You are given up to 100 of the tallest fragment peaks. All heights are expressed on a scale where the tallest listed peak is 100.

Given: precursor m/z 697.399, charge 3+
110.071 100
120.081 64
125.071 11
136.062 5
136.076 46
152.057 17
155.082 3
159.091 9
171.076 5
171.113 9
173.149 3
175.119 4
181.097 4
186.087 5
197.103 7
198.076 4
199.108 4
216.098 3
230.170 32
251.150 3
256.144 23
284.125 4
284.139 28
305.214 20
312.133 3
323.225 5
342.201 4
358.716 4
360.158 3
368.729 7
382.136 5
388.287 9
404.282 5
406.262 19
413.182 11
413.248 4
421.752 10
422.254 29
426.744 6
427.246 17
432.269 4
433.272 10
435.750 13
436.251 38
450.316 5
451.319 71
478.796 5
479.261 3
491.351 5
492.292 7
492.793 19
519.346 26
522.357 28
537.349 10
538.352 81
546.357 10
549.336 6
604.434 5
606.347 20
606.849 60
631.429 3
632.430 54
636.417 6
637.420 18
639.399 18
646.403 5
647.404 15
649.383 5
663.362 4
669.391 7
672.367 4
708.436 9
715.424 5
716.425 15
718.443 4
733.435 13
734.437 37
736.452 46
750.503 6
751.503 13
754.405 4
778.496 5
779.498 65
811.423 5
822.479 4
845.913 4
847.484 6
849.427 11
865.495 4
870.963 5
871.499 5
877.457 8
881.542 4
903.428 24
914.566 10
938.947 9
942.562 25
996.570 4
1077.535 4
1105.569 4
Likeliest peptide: [TMTpro]-TILFYPWEPTSK[TMTpro] (confident)
Modifications: a TMTpro tag on the N-terminus and a TMTpro tag on K12
Theoretical neutral mass: 2089.1745 Da
Explained intensity: 41%
Bond coverage: 10 of 11
Source protein: Beta-mannosidase (MANBA, O00462)
Position in protein: 852-863
Taxon: Homo sapiens
Observed mass: 2089.175 Da
Residues whose order the peaks leave open: P6-W7
Peak labels: 451.319: y1 | 538.352: y2 | 639.399: y3 | 736.452: y4 | 368.729: y4^2+ | 865.495: y5 | 406.262: b1 | 519.346: b2 | 632.430: b3 | 779.498: b4 | 942.562: b5 | 718.443: y4-18 | 847.484: y5-18 | 491.351: a2 | 604.434: a3 | 751.503: a4 | 914.566: a5 | 413.182: int. PWE | 120.081: imm(F) | 136.076: imm(Y) | 159.091: imm(W) | 305.214: whole tag

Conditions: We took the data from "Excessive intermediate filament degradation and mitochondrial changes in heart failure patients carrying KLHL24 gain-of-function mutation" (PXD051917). The analysed material came from Homo sapiens. The peptides come from proteins digested with trypsin. Instrument: Orbitrap Exploris 480; fragmentation: HCD.